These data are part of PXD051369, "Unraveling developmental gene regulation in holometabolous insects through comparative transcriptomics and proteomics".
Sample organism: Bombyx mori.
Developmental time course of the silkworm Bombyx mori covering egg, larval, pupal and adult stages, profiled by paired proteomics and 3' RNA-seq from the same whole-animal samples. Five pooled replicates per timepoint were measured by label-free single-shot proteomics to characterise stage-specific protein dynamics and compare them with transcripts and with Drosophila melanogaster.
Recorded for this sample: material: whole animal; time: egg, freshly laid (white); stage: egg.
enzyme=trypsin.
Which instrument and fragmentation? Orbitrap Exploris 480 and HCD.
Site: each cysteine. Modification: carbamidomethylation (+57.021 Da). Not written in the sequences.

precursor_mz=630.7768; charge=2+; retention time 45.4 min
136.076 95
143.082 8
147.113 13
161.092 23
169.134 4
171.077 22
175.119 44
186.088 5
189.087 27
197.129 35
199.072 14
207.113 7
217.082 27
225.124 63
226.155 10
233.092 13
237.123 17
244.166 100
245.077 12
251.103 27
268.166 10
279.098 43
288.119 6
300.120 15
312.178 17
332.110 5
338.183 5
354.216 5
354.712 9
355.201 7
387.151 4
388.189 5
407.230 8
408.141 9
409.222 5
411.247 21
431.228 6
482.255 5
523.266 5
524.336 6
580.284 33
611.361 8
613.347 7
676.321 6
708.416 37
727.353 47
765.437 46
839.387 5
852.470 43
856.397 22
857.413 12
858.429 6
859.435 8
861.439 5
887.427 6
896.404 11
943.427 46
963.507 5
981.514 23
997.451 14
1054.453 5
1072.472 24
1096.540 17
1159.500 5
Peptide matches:
1. TSESEFGNAYR [secure, 99%]
Mods: none; Calculated monoisotopic mass: 1259.5418 Da; Error: -2.2 ppm; Cleavages seen: 10 of 10; Neutral mass: 1259.539 Da
Peak identities: imm(Y) 136.08, y6 727.35, y8 943.43, y1 175.12, y5 580.28, b2 189.09, y9 1072.47, a2 161.09, b2-H2O 171.08, y7 856.40, b3-H2O 300.12, y4 523.27, y2 338.18, y9-H2O 1054.45, y10 1159.50, y3 409.22, b4-H2O 387.15